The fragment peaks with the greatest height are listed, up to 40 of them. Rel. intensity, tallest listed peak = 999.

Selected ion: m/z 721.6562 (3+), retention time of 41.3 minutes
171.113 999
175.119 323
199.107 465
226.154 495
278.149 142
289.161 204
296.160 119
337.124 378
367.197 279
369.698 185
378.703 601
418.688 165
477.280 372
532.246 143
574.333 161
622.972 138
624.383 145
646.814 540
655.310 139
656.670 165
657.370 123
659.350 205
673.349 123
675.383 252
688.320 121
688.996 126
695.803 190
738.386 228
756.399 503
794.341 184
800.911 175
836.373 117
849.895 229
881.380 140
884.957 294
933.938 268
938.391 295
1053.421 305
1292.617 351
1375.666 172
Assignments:
* 175.119 = y1+ +R
* 659.350 = y6+
* 756.399 = y7+ +P
* 378.703 = y7++
* 695.803 = y13++
* 199.107 = b2+ +TP
* 296.160 = b3+ +P
* 367.197 = b4+ +A
* 738.386 = y7-H2O+
* 369.698 = y7-H2O++
* 1292.617 = y13-H3PO4+
* 646.814 = y13-H3PO4++
* 849.895 = y16-H3PO4++
* 933.938 = y18-H3PO4++
* 278.149 = b3-H2O+
* 574.333 = b6-H2O+
* 675.383 = b7-H3PO4+
* 171.113 = a2+
* 688.996 = parent-H3PO4+++
* 226.154 = internal-PK
ID: TPPAPKT[Phospho]PPSS[Phospho]GEPPKSGDR
Reliability: uncertain
Next best: TPPAPKT[Phospho]PPS[Phospho]SGEPPKSGDR [uncertain]
Observed mass: 2161.947 Da

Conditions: The study's record names Macaca mulatta and Rattus norvegicus. Enzyme: trypsin. Which instrument? Q Exactive.